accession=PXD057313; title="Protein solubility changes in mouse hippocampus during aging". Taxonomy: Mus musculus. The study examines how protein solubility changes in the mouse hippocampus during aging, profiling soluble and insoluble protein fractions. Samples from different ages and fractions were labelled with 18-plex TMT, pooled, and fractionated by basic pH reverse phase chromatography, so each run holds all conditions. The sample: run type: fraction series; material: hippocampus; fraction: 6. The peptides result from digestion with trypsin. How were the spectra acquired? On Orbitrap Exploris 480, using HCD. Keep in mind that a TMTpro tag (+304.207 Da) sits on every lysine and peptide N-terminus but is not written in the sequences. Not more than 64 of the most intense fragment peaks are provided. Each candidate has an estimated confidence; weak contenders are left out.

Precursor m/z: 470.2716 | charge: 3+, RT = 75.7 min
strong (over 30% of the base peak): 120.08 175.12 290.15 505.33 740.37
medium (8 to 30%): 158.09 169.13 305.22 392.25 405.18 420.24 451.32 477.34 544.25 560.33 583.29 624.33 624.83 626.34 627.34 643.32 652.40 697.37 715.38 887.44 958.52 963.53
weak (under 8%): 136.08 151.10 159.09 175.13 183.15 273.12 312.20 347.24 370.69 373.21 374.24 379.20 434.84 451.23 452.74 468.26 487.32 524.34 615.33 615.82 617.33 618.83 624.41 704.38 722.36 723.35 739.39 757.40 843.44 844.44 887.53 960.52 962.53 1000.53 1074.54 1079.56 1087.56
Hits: {"SLFPVRDDR": "secure"}
PTMs: only the fixed ones; Theoretical neutral mass: 1407.7795 Da; Mass error: +9.5 ppm; Intensity explained: 66%; Backbone bonds with an ion: 6 of 8; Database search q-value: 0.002; Source protein: Kinesin family member 13B (Kif13b, A0A286YCV9); Residues: 1467-1475; Protein's organism: Mus musculus; Precursor neutral mass: 1407.793 Da; Residues whose order the peaks leave open: P4-R6
Annotated peaks: 175.12 (y1); 290.15 (y2); 405.18 (y3); 757.40 (y6); 379.20 (y6²⁺); 452.74 (y7²⁺); 392.25 (b1); 505.33 (b2); 652.40 (b3); 560.33 (b7²⁺); 158.09 (y1-NH3); 273.12 (y2-NH3); 544.25 (y4-NH3); 643.32 (y5-NH3); 739.39 (y6-H2O); 740.37 (y6-NH3); 370.69 (y6-NH3²⁺); 887.44 (y7-NH3); 1000.53 (y8-NH3); 487.32 (b2-H2O); 477.34 (a2); 624.41 (a3); 468.26 (int(PVRD)); 583.29 (int(PVRDD)); 120.08 (F immonium); 305.22 (intact tag)